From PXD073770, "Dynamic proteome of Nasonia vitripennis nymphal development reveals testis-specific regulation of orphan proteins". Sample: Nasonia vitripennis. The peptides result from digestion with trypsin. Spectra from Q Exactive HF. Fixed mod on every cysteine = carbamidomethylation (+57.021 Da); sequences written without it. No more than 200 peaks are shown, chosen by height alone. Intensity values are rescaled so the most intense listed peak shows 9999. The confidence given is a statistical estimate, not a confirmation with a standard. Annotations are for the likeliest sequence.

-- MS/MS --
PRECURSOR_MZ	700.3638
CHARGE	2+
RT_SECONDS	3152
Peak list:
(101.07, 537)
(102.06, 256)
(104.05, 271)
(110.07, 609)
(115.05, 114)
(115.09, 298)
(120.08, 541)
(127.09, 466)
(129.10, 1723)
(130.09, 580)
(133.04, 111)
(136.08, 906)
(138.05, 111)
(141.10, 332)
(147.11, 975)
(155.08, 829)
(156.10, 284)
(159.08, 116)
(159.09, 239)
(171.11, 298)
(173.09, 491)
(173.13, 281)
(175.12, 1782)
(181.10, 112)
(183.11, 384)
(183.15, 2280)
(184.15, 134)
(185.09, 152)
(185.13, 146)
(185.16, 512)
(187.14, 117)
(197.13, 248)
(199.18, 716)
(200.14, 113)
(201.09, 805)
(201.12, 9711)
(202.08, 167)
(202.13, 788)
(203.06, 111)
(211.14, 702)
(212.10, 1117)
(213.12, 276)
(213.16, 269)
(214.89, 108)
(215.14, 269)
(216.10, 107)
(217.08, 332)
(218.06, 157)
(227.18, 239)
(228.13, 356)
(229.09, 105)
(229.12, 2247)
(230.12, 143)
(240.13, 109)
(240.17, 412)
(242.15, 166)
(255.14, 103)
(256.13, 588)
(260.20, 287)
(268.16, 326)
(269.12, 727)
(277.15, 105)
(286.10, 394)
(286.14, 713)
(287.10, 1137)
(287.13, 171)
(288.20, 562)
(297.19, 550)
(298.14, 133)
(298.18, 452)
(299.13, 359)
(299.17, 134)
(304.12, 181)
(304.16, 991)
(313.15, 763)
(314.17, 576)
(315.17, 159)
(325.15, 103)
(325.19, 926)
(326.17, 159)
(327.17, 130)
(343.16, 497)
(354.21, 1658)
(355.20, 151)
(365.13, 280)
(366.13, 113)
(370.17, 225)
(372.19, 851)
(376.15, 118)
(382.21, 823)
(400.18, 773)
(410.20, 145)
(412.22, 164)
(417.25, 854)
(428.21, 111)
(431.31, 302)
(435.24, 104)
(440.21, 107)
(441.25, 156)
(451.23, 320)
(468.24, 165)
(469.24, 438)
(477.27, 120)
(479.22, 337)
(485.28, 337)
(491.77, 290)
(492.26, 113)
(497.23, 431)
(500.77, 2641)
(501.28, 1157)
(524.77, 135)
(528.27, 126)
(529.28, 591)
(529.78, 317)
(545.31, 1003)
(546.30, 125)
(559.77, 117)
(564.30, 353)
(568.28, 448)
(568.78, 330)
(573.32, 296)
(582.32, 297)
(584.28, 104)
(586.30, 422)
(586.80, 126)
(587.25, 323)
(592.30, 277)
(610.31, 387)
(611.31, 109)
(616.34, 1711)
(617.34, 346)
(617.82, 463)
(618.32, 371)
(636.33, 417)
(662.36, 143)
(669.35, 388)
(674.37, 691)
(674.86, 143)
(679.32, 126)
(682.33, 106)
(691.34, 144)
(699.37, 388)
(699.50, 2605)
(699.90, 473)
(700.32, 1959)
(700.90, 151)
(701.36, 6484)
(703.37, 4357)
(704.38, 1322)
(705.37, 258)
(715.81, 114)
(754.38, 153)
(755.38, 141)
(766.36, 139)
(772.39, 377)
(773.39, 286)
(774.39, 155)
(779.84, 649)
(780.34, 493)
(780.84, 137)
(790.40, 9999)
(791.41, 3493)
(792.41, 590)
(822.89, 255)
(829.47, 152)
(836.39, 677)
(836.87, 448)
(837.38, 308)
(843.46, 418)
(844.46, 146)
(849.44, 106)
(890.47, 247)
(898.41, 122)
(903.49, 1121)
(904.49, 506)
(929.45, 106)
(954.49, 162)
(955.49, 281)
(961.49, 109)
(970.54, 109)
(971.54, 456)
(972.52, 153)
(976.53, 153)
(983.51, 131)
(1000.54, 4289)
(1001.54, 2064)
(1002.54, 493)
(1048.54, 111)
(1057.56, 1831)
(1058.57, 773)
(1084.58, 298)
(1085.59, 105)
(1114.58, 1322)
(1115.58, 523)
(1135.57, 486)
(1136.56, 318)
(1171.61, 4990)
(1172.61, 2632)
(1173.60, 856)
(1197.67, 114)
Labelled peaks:
  175.12 y1
  304.16 y2
  417.25 y3
  545.31 y4
  616.34 y5
  703.37 y6
  790.40 y7
  903.49 y8
  1000.54 y9
  500.77 y9(2+)
  1057.56 y10
  529.28 y10(2+)
  1114.58 y11
  1171.61 y12
  586.30 y12(2+)
  229.12 b2
  286.14 b3
  343.16 b4
  400.18 b5
  497.23 b6
  610.31 b7
  287.13 y2-NH3
  528.27 y4-NH3
  983.51 y9-NH3
  491.77 y9-H2O(2+)
  492.26 y9-NH3(2+)
  325.15 b4-H2O
  479.22 b6-H2O
  201.12 a2
  372.19 a5
  469.24 a6
  115.05 GG internal
  127.09 GP-CO internal
  155.08 GP internal
  159.08 SA internal
  171.11 IG internal
  183.15 PI-CO internal
  211.14 PI internal
  212.10 GGP internal
  228.13 IGG internal
  242.15 QL internal
  268.16 GPI internal
  269.12 GGGP internal
  298.18 PIS internal
  325.19 GGPI internal
  101.07 imm(Q)
  102.06 imm(E)
  184.15 PI-CO internal 13C
  202.13 a2 13C
  230.12 b2 13C
  501.28 y9(2+) 13C
  529.78 y10(2+) 13C
  546.30 y4 13C
  586.80 y12(2+) 13C
  704.38 y6 13C
  791.41 y7 13C
  792.41 y7 13C2
  904.49 y8 13C
  1001.54 y9 13C
  1002.54 y9 13C2
  1058.57 y10 13C
  1115.58 y11 13C
  1172.61 y12 13C
Top hit: DIGGGPISSAQLER, probability 99%
Mods: none; Elemental formula: C58H98N18O22; Calculated mass: 1398.7103 Da; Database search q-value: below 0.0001; Measured neutral mass: 1398.713 Da